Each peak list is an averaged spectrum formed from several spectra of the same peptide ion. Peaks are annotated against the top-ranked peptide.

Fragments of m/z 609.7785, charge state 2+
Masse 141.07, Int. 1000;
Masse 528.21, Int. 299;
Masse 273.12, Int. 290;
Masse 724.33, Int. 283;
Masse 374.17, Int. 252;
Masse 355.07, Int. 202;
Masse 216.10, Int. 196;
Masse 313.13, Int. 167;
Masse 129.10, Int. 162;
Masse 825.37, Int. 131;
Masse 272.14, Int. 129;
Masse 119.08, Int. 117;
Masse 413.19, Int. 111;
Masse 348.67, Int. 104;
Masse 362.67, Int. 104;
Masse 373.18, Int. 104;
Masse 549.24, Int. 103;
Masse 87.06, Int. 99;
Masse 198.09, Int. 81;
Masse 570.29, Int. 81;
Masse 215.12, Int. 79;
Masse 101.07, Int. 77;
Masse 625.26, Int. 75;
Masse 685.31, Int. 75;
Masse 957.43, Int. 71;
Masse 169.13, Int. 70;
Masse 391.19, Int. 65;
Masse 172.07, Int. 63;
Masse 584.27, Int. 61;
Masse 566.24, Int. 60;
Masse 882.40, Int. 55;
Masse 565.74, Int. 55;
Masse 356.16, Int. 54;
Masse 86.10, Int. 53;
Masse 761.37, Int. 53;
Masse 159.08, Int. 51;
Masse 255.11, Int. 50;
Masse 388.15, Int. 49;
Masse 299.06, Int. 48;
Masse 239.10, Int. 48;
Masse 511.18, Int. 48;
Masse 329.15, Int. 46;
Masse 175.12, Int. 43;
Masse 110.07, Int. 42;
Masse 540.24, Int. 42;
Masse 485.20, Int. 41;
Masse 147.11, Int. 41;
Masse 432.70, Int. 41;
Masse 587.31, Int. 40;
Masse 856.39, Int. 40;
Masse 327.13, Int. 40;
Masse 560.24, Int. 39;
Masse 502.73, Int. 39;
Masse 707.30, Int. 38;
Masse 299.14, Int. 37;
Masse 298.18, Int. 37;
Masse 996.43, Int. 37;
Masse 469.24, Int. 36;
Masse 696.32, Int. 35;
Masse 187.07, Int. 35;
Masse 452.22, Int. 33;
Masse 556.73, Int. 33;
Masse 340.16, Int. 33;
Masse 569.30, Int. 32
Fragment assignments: [(87.06, "immonium N"), (110.07, "immonium H"), (175.12, "y1"), (329.15, "b3"), (502.73, "y9++"), (560.24, "y10++"), (761.37, "y7")]
Interpretation: VDNEGHFTGSR 90%
Modified residues: none
Monoisotopic mass: 1217.5425 Da
Bond coverage: 5 of 10
Protein: Uncharacterized protein YchO (ychO, P39165)
Location: 118-128
Taxon: Escherichia coli

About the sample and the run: Sample origin: Escherichia coli. How were the ions fragmented? By HCD.